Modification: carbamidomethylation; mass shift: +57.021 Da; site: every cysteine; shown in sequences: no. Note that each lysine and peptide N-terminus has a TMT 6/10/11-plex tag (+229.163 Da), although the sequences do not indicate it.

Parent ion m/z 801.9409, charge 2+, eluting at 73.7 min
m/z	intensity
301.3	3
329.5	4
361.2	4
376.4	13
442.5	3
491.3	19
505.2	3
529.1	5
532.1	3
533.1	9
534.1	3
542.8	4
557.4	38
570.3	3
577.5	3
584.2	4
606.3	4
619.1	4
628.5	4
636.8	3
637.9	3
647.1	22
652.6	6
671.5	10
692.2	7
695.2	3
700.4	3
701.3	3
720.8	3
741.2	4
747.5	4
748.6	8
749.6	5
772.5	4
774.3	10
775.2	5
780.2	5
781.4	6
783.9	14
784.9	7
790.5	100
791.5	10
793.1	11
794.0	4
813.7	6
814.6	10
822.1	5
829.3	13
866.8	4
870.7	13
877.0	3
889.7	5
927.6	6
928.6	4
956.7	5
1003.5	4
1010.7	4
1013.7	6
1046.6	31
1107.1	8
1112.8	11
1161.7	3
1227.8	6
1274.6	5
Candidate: VLDGSQPADDK
How sure: 0.99
Mods: only the fixed ones; Formula: C63[13C]8H117N15[15N]2O24; Matched intensity: 33%; Backbone bonds with an ion: 8 of 10; Protein's organism: Paratrimastix pyriformis; Precursor neutral mass: 1601.867 Da; Order taken from the database: G4-S5, P7-A8
Assignments: 376.4 y1, 491.3 y2, 606.3 y3, 774.3 y5, 1046.6 y8, 1161.7 y9, 1274.6 y10, 637.9 y10^2+, 442.5 b2, 557.4 b3, 701.3 b5, 829.3 b6, 1112.8 b9, 1227.8 b10, 301.3 a1, 793.1 precursor-18^2+, 775.2 y5 M+1

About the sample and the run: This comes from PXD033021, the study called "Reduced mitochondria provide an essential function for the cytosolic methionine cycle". organism=Paratrimastix pyriformis. Sample conditions: material: cells; tmt channels: differential centrifugation subcellular fractions (LOPIT). Proteolytic enzyme: trypsin. Mass spectrometer Orbitrap Fusion, fragmentation CID. Fragment masses are of low resolution, good to about 0.5 m/z.